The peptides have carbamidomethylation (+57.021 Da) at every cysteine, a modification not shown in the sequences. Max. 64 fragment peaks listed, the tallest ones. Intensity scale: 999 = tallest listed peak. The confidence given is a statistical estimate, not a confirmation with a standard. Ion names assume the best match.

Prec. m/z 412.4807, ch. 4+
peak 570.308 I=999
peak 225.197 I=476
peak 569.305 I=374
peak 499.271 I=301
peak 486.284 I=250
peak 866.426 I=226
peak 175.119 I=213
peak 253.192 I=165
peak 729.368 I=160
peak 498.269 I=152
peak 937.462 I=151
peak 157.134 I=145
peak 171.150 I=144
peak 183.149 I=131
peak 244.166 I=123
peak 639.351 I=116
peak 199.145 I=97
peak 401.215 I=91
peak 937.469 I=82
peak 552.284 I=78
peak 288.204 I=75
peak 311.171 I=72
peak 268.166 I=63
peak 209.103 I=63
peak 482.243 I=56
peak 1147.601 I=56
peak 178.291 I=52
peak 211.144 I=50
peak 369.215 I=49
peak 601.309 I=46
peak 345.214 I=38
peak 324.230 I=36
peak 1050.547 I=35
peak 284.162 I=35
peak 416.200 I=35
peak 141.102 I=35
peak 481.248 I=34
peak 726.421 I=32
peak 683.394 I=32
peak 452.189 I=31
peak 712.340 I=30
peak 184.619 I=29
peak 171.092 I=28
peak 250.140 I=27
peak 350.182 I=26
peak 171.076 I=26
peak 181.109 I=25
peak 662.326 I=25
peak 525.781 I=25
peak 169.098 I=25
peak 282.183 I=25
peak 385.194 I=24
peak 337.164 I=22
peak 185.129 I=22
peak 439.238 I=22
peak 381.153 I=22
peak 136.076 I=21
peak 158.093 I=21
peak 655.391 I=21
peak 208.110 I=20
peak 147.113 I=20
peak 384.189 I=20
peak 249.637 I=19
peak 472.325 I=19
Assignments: 158.093 is y1-NH3, 171.150 is a2, 175.119 is y1, 199.145 is b2, 268.166 is b3-H2O, 288.204 is y2, 350.182 is y5 2+, 369.215 is b4-H2O, 525.781 is y8 2+, 937.462 is y7, 1050.547 is y8, 1147.601 is y9
First choice: VVSTLPITHQD[-18.0106]WLR (70%) or VVSTLPIT[-18.0106]HQDWLR (15%)
Neutral mass: 1645.894 Da

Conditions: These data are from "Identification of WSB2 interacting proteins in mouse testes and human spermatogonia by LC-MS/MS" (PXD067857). Organisms in this study: Homo sapiens and Mus musculus. Sample details: material: testis lysate; treatment: anti-WSB2 pull-down. Digestion enzyme: trypsin. Run on Orbitrap Fusion Lumos. Fragment peaks have been charge-reduced to 1+ wherever their charge could be determined.